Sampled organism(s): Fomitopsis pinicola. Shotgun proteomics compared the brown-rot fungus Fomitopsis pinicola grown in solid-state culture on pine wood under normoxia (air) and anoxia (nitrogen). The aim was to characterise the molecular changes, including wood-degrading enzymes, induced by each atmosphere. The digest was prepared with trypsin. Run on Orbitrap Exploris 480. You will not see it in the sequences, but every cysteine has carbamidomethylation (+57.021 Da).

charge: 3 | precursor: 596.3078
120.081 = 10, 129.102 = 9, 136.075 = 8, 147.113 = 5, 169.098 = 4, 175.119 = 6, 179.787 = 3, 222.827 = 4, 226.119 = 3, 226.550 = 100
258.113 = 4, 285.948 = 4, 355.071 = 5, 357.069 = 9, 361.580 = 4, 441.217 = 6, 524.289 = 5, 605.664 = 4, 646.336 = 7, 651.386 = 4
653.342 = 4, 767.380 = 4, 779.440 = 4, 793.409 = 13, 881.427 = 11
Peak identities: 793.41 y7, 881.43 b8, 120.08 F immonium, 129.10 y1-18, 646.34 y6, 441.22 b8^2+, 524.29 b5, 147.11 y1, 653.34 b6, 767.38 b7
Sequence: RNPGVENNLFAGELEK
Probability: 90%
Modified residues: none
Formula: C77H123N23O26
Monoisotopic mass: 1785.9010 Da
Error: +0.3 ppm
Share of listed intensity explained: 31%
Bond coverage: 7 of 15
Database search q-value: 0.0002
Protein match: BRO domain-containing protein 1 (FOMPIDRAFT_1014869, S8EG37)